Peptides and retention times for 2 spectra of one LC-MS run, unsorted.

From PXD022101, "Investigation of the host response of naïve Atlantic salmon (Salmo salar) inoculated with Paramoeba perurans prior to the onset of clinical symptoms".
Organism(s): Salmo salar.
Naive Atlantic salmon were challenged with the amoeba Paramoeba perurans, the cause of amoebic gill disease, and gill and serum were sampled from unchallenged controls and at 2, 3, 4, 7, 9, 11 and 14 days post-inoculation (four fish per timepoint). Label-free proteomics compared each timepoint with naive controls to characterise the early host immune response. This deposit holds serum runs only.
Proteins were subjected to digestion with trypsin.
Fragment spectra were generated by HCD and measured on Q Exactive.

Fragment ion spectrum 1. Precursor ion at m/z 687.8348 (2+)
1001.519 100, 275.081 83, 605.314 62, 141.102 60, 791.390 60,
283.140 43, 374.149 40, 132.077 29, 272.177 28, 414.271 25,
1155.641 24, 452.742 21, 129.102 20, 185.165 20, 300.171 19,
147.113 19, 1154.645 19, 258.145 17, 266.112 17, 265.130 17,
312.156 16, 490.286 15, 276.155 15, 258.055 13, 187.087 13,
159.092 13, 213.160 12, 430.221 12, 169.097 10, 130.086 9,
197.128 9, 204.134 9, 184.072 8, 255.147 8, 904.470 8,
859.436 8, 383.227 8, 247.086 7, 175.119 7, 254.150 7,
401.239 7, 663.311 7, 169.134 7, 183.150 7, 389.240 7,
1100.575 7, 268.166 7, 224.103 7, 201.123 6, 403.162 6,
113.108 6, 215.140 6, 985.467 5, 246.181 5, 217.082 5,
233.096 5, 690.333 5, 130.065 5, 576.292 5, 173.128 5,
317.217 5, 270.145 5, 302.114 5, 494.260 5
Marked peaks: 175.119 is y1 +R, 576.292 is y5, 690.333 is y6 +N, 791.390 is y7 +T, 904.470 is y8 +L, 452.742 is y8²⁺, 1001.519 is y9 +P, 1100.575 is y10 +V, 275.081 is b2 +NC[+57.0215], 374.149 is b3 +V, 258.055 is b2-NH3, 247.086 is a2
Putative peptide: NC[+57.0215]VPLTNAMAQR
Certainty: 99%
Elution time: 23.2 minutes

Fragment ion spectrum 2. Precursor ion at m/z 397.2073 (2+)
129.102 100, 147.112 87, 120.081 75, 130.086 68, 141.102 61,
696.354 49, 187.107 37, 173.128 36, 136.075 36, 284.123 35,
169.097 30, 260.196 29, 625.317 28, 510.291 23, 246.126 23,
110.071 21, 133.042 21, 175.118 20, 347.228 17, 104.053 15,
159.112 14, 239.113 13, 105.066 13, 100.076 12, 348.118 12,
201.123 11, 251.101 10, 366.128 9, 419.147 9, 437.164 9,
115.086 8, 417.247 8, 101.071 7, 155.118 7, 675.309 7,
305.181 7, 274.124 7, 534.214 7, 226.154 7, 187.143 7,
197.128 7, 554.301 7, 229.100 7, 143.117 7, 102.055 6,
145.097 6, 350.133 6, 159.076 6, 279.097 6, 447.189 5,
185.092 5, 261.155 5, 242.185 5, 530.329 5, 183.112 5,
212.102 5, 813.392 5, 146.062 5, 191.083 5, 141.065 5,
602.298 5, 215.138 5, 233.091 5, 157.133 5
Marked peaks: 147.112 is y1 +K, 260.196 is y2 +L, 347.228 is y3 +S, 510.291 is y4 +Y, 625.317 is y5 +D, 696.354 is y6 +A, 169.097 is b2 +PA, 284.123 is b3 +D, 447.189 is b4 +Y, 534.214 is b5 +S, 129.102 is y1-H2O, 130.086 is y1-NH3, 242.185 is y2-H2O, 141.102 is a2, 173.128 is internal SL-CO, 183.112 is internal SL-H2O, 201.123 is internal SL, 233.091 is internal YS-H2O, 251.101 is internal YS, 279.097 is internal DY, 348.118 is internal DYS-H2O, 350.133 is internal ADY, 366.128 is internal DYS, 437.164 is internal ADYS, 136.075 is immonium Y
Putative peptide: PADYSLK
Certainty: 99%
Elution time: 11.9 minutes